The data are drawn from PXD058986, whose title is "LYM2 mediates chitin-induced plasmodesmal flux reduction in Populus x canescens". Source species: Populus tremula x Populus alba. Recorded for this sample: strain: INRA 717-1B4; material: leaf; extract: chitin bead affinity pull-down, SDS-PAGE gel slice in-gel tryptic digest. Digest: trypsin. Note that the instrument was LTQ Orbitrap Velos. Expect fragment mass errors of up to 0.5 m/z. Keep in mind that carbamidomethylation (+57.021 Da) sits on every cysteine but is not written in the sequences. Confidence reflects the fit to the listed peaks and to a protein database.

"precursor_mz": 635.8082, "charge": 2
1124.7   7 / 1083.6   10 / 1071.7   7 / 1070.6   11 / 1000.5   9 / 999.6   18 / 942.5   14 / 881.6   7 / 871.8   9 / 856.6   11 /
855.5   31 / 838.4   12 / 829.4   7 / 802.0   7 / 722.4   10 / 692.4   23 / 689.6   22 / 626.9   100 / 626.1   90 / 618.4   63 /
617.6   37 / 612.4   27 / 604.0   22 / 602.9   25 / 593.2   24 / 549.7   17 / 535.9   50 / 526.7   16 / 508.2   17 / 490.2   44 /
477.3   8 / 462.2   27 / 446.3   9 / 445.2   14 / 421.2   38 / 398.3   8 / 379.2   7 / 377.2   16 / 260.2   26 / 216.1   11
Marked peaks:
ion	m/z
y4	446.3
y5 +M(ox)	593.2
y6 +V	692.4
y7 +Y	855.5
y8 +S	942.5
y9 +G	999.6
y10 +A	1070.6
y10(2+)	535.9
b11	1124.7
y7-NH3	838.4
b5-H2O	398.3
precursor-H2O(2+)	626.9
y7 iso1	856.6
y9 iso1	1000.5
y10 iso1	1071.7
Peptide call: LSAGSYVM(ox)NANK [almost certain, 99%]
Modifications: oxidation on M8; Molecular formula: C53H87N15O19S; Monoisotopic mass: 1269.6023 Da; Matched intensity: 37%; Bond coverage: 8 of 11; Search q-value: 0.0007; Order taken from the database: L1-S2, N9-N11